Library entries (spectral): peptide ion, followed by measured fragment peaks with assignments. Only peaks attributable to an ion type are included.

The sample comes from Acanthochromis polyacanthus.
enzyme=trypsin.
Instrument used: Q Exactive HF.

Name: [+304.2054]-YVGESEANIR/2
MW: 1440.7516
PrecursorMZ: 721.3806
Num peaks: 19
102.056 77 E immonium
112.087 120 R-17 immonium
136.076 209 Y immonium
158.094 103 y1-17
175.119 999 y1
305.211 495 cleaved tag
385.220 70 y3-17
440.278 83 a1
468.274 357 b1
473.286 430 y4
539.347 64 a2
567.341 105 b2
689.356 275 y6
753.403 110 b4
875.420 200 y8
969.474 102 b6
974.492 210 y9
1137.549 116 b8-17
1154.557 117 b8
Match confidence: 99%

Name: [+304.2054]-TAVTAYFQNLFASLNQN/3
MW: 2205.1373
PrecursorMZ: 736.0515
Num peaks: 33
101.071 182 Q immonium
133.061 375 y1
136.076 999 Y immonium
173.128 151 int(VT-28)
183.113 79 int(VT-18)
200.138 87 int(NL-28)
201.123 136 int(VT)
228.134 120 int(NL)
243.108 526 y2-18
244.091 305 y2-17
261.120 137 y2
276.134 215 int(FQ)
283.143 67 int(YF-28)
288.134 68 int(FAS-18)
305.210 73 cleaved tag
306.144 41 int(FAS)
311.138 70 int(YF)
356.193 65 int(QNL)
358.133 146 y3-17
375.161 72 y3
390.175 105 int(FQN)
406.255 120 b1
477.294 284 b2
548.365 105 a3
576.362 368 b3
659.402 230 b4-18
677.411 198 b4
730.439 171 b5-18
748.447 585 b5
883.511 72 a6
911.510 604 b6
1058.576 141 b7
1186.628 68 b8
Match confidence: 99%

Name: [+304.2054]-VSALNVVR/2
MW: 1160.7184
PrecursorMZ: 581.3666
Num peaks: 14
112.087 53 R-17 immonium
158.093 141 y1-17
175.119 999 y1
257.160 117 y2-17
274.187 251 y2
305.210 319 cleaved tag
404.279 416 b1
562.349 202 b3
600.384 54 y5
671.417 69 y6
675.423 60 b4
758.453 558 y7
789.469 168 b5
888.537 53 b6
Match confidence: 99%

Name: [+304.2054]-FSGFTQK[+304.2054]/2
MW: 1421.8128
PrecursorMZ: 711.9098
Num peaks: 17
101.071 103 Q immonium
305.210 687 cleaved tag
424.283 355 a1
451.317 896 y1
452.275 999 b1
521.300 125 b2-18
539.308 250 b2
562.352 119 y2-17
579.374 134 y2
596.332 234 b3
680.420 240 y3
715.406 223 a4
743.402 332 b4
826.438 133 b5-18
844.448 170 b5
884.509 186 y5
971.542 475 y6
Match confidence: 99%

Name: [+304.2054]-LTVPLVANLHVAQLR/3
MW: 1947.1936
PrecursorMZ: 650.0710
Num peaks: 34
110.072 999 H immonium
158.093 62 y1-17
175.119 430 y1
183.149 387 int(PL-28)
197.129 43 int(VP)
209.140 113 int(HV-28)
211.144 369 int(PL)
237.135 55 int(HV)
251.149 46 int(LH)
271.177 43 y2-17
285.155 47 int(VAN)
310.211 140 int(VPL)
381.251 44 int(PLVA)
390.303 43 a1
416.262 57 y3
418.293 429 b1
436.230 104 int(ANLH)
487.300 459 y4
501.333 329 b2-18
519.342 369 b2
586.367 548 y5
590.414 46 a3
600.398 360 b3-18
618.410 968 b3
723.425 657 y6
828.544 467 b5
836.517 195 y7
927.611 43 b6
950.562 258 y8
998.652 57 b7
1021.591 442 y9
1120.656 165 y10
1225.792 48 b9
1330.802 206 y12
Match confidence: 99%